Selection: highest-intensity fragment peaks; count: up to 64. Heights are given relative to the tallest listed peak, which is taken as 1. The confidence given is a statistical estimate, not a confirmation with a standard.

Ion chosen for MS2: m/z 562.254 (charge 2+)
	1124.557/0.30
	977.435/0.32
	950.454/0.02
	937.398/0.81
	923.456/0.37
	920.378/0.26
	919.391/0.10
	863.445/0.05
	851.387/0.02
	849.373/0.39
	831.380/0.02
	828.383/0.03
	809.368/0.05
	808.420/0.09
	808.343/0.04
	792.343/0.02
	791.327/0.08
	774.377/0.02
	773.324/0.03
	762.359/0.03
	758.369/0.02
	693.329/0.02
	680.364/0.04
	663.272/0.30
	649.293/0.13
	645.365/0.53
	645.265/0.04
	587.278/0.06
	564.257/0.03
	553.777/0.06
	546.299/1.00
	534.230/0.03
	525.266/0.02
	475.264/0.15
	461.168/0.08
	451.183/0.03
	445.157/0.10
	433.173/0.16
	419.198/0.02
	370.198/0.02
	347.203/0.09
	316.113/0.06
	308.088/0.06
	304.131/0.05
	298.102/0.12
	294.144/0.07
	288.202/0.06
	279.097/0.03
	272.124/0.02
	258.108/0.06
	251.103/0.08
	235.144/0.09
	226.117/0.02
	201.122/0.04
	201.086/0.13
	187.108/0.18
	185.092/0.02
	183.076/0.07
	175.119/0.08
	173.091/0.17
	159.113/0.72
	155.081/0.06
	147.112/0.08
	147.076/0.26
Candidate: SVEDRFDQQ (99%)
PTMs: none | Chemical formula: C46H70N14O19 | Bonds covered: 5 of 8 | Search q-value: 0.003 | Species: Homo sapiens | Measured neutral mass: 1122.493 Da
Peaks accounted for: 147.076: y1; 693.329: y5; 937.398: y7; 187.108: b2; 587.278: b5; 294.144: b5^2; 849.373: b7; 977.435: b8; 258.108: y2-NH3; 791.327: y6-NH3; 919.391: y7-H2O; 920.378: y7-NH3; 159.113: a2; 534.230: internal DRFD

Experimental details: The specimen is from Homo sapiens. Experimental condition: material: kidney glomeruli (laser-microdissected, FFPE biopsy); clinical group: control (time zero kidney transplant). Protein digestion was performed with trypsin. Data were collected on Q Exactive.